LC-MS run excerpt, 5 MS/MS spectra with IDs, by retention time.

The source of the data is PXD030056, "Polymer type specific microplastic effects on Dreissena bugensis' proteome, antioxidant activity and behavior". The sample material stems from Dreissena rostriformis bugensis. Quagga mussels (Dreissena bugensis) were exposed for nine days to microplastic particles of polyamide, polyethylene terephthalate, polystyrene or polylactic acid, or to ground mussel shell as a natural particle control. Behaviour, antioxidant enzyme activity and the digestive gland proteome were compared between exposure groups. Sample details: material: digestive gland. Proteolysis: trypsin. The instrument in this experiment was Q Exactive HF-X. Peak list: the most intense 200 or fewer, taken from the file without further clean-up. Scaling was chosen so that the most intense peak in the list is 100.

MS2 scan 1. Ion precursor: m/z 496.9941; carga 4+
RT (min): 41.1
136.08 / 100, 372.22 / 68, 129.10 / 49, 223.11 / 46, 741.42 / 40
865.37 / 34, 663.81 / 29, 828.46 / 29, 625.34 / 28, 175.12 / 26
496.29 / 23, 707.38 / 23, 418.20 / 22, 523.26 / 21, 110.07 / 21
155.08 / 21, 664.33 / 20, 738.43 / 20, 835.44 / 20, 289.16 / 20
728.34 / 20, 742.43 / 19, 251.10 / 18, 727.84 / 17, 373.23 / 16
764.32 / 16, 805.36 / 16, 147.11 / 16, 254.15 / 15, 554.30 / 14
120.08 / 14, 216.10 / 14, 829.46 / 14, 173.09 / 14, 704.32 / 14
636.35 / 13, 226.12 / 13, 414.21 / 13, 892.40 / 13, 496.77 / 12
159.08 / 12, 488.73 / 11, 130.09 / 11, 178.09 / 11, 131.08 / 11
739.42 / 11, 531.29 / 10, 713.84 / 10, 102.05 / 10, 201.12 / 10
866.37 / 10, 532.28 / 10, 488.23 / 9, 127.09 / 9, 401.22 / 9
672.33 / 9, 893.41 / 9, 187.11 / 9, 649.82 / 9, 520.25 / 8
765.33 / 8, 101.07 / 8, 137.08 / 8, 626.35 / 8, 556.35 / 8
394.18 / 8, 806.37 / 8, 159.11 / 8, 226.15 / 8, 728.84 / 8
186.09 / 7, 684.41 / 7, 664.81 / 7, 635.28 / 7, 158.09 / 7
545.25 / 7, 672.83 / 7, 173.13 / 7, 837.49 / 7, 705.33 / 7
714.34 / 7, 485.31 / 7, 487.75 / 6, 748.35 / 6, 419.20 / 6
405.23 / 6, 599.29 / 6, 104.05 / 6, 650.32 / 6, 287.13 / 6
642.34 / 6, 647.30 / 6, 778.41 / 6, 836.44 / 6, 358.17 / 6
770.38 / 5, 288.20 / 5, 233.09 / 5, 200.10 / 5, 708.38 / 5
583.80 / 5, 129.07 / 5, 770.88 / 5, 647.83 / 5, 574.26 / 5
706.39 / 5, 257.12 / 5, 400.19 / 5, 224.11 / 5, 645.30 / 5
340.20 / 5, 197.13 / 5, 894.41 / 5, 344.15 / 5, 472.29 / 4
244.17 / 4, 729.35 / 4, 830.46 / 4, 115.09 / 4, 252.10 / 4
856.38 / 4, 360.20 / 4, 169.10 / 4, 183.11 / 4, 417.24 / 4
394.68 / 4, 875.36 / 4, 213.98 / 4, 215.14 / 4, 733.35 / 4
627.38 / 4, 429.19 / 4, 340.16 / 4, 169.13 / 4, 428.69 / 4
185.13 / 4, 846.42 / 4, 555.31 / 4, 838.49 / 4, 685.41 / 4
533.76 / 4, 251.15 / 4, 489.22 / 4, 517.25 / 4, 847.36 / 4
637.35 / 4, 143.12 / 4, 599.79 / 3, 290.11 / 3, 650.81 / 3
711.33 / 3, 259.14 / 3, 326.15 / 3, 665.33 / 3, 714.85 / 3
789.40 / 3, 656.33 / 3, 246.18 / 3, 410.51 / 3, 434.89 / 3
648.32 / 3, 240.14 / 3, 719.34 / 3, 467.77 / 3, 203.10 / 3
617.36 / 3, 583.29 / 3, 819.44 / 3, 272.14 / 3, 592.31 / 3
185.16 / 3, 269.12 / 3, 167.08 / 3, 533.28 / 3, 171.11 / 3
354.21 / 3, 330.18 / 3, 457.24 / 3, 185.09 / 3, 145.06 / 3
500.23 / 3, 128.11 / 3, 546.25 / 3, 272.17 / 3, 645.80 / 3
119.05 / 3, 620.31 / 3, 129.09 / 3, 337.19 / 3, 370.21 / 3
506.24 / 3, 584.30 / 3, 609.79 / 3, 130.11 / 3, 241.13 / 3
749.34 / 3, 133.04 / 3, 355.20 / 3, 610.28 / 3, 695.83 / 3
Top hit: REQMEQARPAEQLEGGR (99%)
Fragment annotation:
m/z 175.12: y1
m/z 289.16: y3
m/z 418.20: y4
m/z 531.29: y5
m/z 330.18: y6++
m/z 414.21: b3
m/z 545.25: b4
m/z 599.29: b10++
m/z 663.81: b11++
m/z 727.84: b12++
m/z 523.26: b13+++
m/z 158.09: y1-NH3
m/z 272.14: y3-NH3
m/z 400.19: y4-H2O
m/z 770.38: y7-H2O
m/z 583.80: y11-NH3++
m/z 647.83: y12-NH3++
m/z 269.12: b2-NH3
m/z 506.24: b8-H2O++
m/z 719.34: b12-NH3++
m/z 517.25: a4
m/z 101.07: imm. Q
m/z 102.05: imm. E
m/z 104.05: imm. M
m/z 546.25: b4 iso1
m/z 584.30: y11-NH3++ iso1
m/z 599.79: b10++ iso1
m/z 728.34: b12++ iso1
m/z 728.84: b12++ iso2
m/z 729.35: b12++ iso3

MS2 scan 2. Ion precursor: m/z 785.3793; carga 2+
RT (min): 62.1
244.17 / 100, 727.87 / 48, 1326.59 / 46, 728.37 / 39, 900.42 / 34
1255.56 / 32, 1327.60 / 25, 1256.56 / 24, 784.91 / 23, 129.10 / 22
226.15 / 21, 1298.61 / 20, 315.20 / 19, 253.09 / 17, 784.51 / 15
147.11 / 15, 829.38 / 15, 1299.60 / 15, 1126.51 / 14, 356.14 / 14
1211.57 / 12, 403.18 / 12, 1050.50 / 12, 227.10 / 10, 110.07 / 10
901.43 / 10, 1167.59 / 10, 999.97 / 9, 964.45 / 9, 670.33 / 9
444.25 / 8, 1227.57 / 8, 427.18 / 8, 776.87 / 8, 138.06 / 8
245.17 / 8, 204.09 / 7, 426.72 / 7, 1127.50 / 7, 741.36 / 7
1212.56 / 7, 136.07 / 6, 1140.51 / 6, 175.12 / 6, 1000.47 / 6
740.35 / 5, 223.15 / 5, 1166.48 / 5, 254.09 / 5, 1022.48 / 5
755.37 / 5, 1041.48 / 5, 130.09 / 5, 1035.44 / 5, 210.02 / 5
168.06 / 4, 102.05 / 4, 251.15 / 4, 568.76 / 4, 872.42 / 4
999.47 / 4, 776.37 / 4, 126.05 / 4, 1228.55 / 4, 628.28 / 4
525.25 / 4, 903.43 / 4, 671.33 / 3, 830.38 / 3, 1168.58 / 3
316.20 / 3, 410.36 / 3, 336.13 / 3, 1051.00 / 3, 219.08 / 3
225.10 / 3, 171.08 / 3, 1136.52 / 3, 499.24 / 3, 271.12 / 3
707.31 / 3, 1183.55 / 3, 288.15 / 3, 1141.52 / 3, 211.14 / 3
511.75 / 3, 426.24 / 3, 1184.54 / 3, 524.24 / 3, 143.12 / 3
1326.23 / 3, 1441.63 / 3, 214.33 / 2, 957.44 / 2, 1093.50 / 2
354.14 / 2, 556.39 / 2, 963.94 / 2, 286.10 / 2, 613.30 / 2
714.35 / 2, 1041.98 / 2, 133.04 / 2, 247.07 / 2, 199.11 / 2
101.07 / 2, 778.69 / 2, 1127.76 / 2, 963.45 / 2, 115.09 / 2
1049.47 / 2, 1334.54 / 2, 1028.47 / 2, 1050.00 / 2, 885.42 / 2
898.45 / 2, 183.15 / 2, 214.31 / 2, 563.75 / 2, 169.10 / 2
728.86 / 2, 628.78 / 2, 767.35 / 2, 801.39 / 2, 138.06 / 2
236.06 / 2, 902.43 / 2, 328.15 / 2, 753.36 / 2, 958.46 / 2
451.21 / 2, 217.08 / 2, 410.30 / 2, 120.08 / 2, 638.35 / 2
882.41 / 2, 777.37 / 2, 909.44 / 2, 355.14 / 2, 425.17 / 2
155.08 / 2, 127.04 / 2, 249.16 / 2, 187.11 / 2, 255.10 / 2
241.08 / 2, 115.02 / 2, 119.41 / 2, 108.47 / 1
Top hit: DMRPLSEAPEEAPK (99%)
Fragment annotation:
m/z 147.11: y1
m/z 244.17: y2
m/z 315.20: y3
m/z 444.25: y4
m/z 670.33: y6
m/z 741.36: y7
m/z 957.44: y9
m/z 1167.59: y11
m/z 727.87: y13++
m/z 247.07: b2
m/z 403.18: b3
m/z 613.30: b5
m/z 829.38: b7
m/z 900.42: b8
m/z 499.24: b9++
m/z 1126.51: b10
m/z 1255.56: b11
m/z 628.28: b11++
m/z 1326.59: b12
m/z 129.10: y1-H2O
m/z 130.09: y1-NH3
m/z 226.15: y2-H2O
m/z 426.24: y4-H2O
m/z 882.41: b8-H2O
m/z 219.08: a2
m/z 801.39: a7
m/z 872.42: a8
m/z 1227.57: a11
m/z 1298.61: a12
m/z 776.37: precursor-H2O++
m/z 776.87: precursor-NH3++
m/z 169.10: internal-AP
m/z 183.15: internal-PL-CO
m/z 199.11: internal-PE-CO
m/z 211.14: internal-PL
m/z 217.08: internal-SE
m/z 227.10: internal-PE
m/z 288.15: internal-MR
m/z 356.14: internal-PEE
m/z 102.05: imm. E
m/z 245.17: y2 iso1
m/z 316.20: y3 iso1
m/z 628.78: b11++ iso1
m/z 671.33: y6 iso1
m/z 728.37: y13++ iso1
m/z 777.37: precursor-NH3++ iso1
m/z 830.38: b7 iso1
m/z 901.43: b8 iso1
m/z 902.43: b8 iso2
m/z 1168.58: y11 iso1
m/z 1256.56: b11 iso1
m/z 1299.60: a12 iso1
m/z 1327.60: b12 iso1

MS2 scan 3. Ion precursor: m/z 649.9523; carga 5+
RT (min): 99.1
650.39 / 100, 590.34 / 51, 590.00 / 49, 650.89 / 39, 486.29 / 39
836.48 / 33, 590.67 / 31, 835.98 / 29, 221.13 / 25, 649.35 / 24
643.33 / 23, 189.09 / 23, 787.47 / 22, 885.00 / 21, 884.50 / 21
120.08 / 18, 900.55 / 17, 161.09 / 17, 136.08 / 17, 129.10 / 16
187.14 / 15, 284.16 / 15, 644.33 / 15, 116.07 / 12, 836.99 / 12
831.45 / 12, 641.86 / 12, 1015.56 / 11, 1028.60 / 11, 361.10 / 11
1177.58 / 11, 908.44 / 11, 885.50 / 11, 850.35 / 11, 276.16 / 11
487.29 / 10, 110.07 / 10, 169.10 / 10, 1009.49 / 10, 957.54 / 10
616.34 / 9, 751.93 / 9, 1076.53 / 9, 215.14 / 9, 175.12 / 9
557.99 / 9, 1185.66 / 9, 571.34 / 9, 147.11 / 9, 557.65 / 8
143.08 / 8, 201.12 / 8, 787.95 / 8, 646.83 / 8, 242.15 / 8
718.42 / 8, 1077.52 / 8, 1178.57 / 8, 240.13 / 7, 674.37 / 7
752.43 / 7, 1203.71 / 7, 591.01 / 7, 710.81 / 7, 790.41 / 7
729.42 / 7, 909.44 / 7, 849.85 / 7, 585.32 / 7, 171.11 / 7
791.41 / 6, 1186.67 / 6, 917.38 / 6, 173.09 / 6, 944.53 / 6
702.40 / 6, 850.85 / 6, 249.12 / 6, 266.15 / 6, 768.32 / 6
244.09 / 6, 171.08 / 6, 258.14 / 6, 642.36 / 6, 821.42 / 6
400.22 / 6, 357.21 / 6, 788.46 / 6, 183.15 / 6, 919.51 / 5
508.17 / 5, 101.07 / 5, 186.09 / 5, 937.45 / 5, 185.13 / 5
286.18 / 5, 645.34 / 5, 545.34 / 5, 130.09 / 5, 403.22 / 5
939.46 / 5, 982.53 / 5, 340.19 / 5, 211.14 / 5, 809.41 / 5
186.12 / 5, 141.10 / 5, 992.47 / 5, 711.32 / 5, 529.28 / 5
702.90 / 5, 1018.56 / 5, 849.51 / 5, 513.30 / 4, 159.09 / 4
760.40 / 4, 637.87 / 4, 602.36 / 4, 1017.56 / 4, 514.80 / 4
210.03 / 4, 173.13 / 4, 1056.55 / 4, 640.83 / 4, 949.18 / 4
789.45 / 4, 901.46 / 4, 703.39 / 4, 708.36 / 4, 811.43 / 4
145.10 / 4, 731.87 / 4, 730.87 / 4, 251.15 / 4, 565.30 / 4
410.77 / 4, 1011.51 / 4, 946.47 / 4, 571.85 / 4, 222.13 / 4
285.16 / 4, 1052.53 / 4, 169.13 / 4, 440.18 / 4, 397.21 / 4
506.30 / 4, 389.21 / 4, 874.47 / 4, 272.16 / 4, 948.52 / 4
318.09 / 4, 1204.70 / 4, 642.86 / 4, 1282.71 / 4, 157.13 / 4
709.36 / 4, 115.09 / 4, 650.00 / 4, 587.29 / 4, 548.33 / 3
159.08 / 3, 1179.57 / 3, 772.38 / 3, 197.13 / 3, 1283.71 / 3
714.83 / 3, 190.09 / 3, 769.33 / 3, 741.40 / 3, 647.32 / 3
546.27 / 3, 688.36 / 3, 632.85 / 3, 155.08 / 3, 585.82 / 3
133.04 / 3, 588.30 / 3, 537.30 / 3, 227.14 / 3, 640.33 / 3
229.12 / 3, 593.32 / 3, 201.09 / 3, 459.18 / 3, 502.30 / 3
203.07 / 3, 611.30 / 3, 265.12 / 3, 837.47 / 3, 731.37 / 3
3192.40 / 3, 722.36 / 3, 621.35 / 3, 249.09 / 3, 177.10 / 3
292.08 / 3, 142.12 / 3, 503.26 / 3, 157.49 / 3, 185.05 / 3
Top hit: STLTSDGVLHVEAPAPPAVEAPKEHLIPIEK (90%)
Fragment annotation:
m/z 147.11: y1
m/z 276.16: y2
m/z 486.29: y4
m/z 849.51: y7
m/z 1203.71: y10
m/z 602.36: y10++
m/z 637.87: y11++
m/z 702.40: y12++
m/z 751.93: y13++
m/z 835.98: y15++
m/z 557.65: y15+++
m/z 884.50: y16++
m/z 590.00: y16+++
m/z 919.51: y26+++
m/z 948.52: y27+++
m/z 189.09: b2
m/z 403.22: b4
m/z 1011.51: b10
m/z 129.10: y1-H2O
m/z 130.09: y1-NH3
m/z 258.14: y2-H2O
m/z 171.08: b2-H2O
m/z 284.16: b3-H2O
m/z 611.30: b12-H2O++
m/z 646.83: b13-H2O++
m/z 730.87: b15-H2O++
m/z 161.09: a2
m/z 240.13: internal-APA
m/z 266.15: internal-PAP
m/z 340.19: internal-PIE
m/z 397.21: internal-VEAP
m/z 110.07: imm. H
m/z 190.09: b2 iso1
m/z 487.29: y4 iso1
m/z 557.99: y15+++ iso1
m/z 590.34: y16+++ iso1
m/z 590.67: y16+++ iso2
m/z 591.01: y16+++ iso3
m/z 702.90: y12++ iso1
m/z 752.43: y13++ iso1
m/z 836.48: y15++ iso1
m/z 836.99: y15++ iso2
m/z 885.00: y16++ iso1
m/z 885.50: y16++ iso2

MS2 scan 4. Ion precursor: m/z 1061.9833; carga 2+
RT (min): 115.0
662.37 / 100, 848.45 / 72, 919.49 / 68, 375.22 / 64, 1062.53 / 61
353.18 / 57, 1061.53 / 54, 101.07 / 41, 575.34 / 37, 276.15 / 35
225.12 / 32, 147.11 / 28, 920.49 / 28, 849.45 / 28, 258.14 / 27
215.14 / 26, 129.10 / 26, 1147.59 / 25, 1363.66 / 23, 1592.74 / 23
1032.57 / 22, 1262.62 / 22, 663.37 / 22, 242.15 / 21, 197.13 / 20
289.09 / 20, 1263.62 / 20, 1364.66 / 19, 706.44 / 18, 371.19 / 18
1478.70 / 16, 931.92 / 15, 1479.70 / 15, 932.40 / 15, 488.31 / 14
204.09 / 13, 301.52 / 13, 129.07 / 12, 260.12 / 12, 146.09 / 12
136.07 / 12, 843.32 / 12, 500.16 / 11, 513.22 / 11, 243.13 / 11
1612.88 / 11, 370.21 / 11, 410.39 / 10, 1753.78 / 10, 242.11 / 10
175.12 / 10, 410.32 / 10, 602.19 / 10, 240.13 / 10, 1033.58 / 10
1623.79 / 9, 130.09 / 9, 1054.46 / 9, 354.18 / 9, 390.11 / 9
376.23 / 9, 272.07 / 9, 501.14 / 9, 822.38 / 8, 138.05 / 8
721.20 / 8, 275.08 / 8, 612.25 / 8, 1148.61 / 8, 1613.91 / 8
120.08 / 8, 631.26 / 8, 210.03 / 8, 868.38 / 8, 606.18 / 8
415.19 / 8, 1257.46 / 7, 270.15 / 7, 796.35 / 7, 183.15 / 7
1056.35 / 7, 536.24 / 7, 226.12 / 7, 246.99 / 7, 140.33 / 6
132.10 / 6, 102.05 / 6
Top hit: ELQC[Carbamidomethyl]NDTDDLAWSSIVEK (99%)
Fragment annotation:
m/z 147.11: y1
m/z 276.15: y2
m/z 375.22: y3
m/z 488.31: y4
m/z 575.34: y5
m/z 662.37: y6
m/z 848.45: y7
m/z 919.49: y8
m/z 1032.57: y9
m/z 1147.59: y10
m/z 1262.62: y11
m/z 1363.66: y12
m/z 1478.70: y13
m/z 1592.74: y14
m/z 243.13: b2
m/z 371.19: b3
m/z 129.10: y1-H2O
m/z 130.09: y1-NH3
m/z 258.14: y2-H2O
m/z 868.38: y15-NH3++
m/z 931.92: y16-H2O++
m/z 932.40: y16-NH3++
m/z 225.12: b2-H2O
m/z 353.18: b3-H2O
m/z 513.22: b4-H2O
m/z 843.32: b7-H2O
m/z 102.05: a1
m/z 215.14: a2
m/z 242.15: internal-LQ
m/z 275.08: internal-C[Carbamidomethyl]N
m/z 289.09: internal-QC[Carbamidomethyl]
m/z 390.11: internal-C[Carbamidomethyl]ND
m/z 101.07: imm. Q
m/z 354.18: b3-H2O iso1
m/z 376.23: y3 iso1
m/z 849.45: y7 iso1
m/z 920.49: y8 iso1
m/z 1033.58: y9 iso1
m/z 1263.62: y11 iso1
m/z 1364.66: y12 iso1
m/z 1479.70: y13 iso1

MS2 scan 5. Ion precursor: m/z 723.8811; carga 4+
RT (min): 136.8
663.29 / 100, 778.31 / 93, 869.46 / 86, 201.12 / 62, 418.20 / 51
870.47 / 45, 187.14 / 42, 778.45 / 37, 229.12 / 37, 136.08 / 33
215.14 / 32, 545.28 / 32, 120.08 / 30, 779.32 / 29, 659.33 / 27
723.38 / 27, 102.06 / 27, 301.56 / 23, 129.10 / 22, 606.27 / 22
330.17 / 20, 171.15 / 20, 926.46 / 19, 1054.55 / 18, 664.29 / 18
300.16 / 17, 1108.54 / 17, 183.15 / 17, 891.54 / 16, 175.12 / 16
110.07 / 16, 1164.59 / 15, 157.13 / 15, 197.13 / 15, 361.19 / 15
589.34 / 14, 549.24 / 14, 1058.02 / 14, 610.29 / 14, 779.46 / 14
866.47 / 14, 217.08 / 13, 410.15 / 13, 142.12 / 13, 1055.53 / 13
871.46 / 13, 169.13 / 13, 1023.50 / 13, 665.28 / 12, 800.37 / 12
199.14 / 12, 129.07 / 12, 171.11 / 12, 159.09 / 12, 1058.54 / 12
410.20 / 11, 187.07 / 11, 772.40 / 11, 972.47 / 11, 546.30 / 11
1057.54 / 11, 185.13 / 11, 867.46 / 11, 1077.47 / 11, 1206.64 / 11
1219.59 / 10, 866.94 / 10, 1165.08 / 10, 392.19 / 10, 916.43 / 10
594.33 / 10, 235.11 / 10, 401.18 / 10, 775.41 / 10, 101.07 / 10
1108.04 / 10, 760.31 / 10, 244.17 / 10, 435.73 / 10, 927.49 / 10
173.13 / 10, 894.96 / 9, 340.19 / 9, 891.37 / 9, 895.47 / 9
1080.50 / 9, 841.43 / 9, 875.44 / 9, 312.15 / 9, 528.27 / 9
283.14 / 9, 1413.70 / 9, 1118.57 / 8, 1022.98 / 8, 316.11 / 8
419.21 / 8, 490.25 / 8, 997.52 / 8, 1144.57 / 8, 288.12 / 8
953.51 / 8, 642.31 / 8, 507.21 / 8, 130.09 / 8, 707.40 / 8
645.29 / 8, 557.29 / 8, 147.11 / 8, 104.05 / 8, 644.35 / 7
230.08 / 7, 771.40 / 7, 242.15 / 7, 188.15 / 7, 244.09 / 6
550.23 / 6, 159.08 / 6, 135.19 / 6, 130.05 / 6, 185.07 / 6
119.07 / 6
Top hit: AIDKGPPVLAEDYLDIQGQPINPWSR (99%)
Fragment annotation:
m/z 175.12: y1
m/z 545.28: y4
m/z 659.33: y5
m/z 330.17: y5++
m/z 772.40: y6
m/z 869.46: y7
m/z 997.52: y8
m/z 1054.55: y9
m/z 1058.02: y18++
m/z 185.13: b2
m/z 300.16: b3
m/z 340.19: b7++
m/z 778.45: b8
m/z 891.54: b9
m/z 1206.64: b12
m/z 528.27: y4-NH3
m/z 490.25: y8-H2O++
m/z 1164.59: y10-H2O
m/z 157.13: a2
m/z 316.11: internal-AED
m/z 507.21: internal-DYLD
m/z 101.07: imm. Q
m/z 102.06: imm. E
m/z 136.08: imm. Y
m/z 159.09: imm. W
m/z 779.46: b8 iso1
m/z 870.47: y7 iso1